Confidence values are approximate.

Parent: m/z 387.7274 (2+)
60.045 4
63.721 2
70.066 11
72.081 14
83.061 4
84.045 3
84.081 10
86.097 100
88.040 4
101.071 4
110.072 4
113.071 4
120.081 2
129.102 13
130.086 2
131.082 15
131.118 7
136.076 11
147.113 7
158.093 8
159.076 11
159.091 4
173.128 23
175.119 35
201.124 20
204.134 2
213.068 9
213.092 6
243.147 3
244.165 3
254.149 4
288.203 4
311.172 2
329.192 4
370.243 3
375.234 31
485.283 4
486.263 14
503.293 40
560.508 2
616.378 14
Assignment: ASLQSLR - fairly high, 95%
Formula: C32H59N11O11; Mass error: +0.9 ppm; Intensity explained: 73%; Bond coverage: 5 of 6; Organism: Dreissena polymorpha; Residues the ladder does not order: A1-S2
Ion assignments: {"60.045": "imm. S", "84.045": "imm. Q-NH3", "86.097": "imm. L/I", "101.071": "imm. Q", "131.082": "a2", "158.093": "y1-NH3", "159.076": "b2", "173.128": "SL-CO internal", "175.119": "y1", "201.124": "SL internal", "243.147": "y4-H2O++", "244.165": "a3", "254.149": "b3-H2O", "288.203": "y2", "375.234": "y3", "485.283": "y4-H2O", "486.263": "y4-NH3", "503.293": "y4", "616.378": "y5"}

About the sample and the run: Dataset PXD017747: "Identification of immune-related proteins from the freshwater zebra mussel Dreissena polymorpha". The sample was prepared from Dreissena polymorpha. Digestion of the proteins employed trypsin. Spectra from Q Exactive HF.